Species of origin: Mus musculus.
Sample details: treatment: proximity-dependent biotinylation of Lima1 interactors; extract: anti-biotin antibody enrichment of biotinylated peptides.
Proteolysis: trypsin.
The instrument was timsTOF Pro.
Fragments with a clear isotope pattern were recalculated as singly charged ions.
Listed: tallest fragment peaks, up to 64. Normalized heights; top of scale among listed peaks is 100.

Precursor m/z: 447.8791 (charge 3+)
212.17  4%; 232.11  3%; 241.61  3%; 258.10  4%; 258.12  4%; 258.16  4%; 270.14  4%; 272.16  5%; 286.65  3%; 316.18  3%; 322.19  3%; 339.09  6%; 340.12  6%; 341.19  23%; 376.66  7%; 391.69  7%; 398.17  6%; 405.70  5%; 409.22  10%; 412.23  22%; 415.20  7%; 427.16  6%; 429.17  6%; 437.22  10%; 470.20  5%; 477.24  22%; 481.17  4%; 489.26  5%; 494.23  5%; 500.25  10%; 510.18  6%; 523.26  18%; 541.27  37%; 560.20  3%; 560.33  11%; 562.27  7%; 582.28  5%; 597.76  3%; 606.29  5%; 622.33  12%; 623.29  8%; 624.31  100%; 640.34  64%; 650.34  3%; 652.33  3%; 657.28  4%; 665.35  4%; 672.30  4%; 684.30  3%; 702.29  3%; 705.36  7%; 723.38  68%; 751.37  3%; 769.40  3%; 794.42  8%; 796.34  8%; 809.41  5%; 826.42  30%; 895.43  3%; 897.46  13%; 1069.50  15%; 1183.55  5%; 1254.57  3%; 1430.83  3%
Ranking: {"ASNGDAWVEAHGK": 0.99}
Modified residues: none
Formula: C57H84N18O20
Precursor mass error: +3.4 ppm
Bond coverage: 8 of 12
From protein: Stress-70 protein, mitochondrial (Hspa9, P38647)
Protein positions: 147-159
Protein's organism: Mus musculus
Neutral mass: 1340.615 Da
Peaks accounted for: y3 at 341.19, y4 at 412.23, WVE internal at 415.20, b5-18 at 427.16, VEAH internal at 437.22, y5-18 at 523.26, y5 at 541.27, y6-18 at 622.33, y6 at 640.34, b7 at 702.29, y7 at 826.42, y8 at 897.46, y10 at 1069.50, y11 at 1183.55